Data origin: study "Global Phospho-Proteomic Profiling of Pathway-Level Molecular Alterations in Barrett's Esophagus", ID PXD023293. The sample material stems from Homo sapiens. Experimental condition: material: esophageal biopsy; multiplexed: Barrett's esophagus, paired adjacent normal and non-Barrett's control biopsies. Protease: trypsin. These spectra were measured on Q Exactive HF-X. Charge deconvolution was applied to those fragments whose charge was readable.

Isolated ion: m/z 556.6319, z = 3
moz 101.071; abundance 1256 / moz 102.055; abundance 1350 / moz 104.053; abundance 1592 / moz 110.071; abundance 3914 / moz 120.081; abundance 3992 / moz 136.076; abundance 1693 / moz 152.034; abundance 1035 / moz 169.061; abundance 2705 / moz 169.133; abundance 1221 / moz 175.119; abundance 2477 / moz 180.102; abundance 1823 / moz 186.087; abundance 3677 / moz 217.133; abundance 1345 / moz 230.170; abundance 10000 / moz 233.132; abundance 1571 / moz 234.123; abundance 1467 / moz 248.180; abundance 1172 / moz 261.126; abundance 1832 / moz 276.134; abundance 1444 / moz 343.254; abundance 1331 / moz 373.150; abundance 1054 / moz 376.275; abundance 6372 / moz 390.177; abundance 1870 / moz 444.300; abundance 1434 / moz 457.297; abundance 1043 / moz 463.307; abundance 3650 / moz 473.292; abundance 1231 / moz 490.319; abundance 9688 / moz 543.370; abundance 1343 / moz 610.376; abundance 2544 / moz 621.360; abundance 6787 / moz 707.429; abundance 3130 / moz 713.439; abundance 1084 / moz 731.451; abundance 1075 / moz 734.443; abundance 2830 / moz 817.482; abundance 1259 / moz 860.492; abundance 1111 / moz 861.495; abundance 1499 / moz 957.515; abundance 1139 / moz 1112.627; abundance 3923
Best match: GQNFQVLM[Oxidation]IMNK[TMT6plex] (very likely)
PTMs: oxidation on M8 and a TMT 6/10/11-plex tag on K12
Molecular formula: C70[13C]4H123N18[15N]O20S2
Calculated monoisotopic mass: 1666.8738 Da
Precursor mass error: +0.1 ppm
Backbone bonds with an ion: 5 of 11
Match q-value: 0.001
Protein: Protein-glutamine gamma-glutamyltransferase E (TGM3, Q08188)
Measured neutral mass: 1666.874 Da
Stretches of unproven order: G1-Q2, N3-M8
Marked peaks: 230.17 [tag ion] | 490.32 [y2] | 621.36 [y3] | 376.28 [y1] | 120.08 [imm. F] | 186.09 [b2] | 734.44 [y4] | 169.06 [b2-17] | 390.18 [int. QNF] | 104.05 [imm. M] | 817.48 [y5-64] | 101.07 [imm. Q] | 473.29 [y2-17]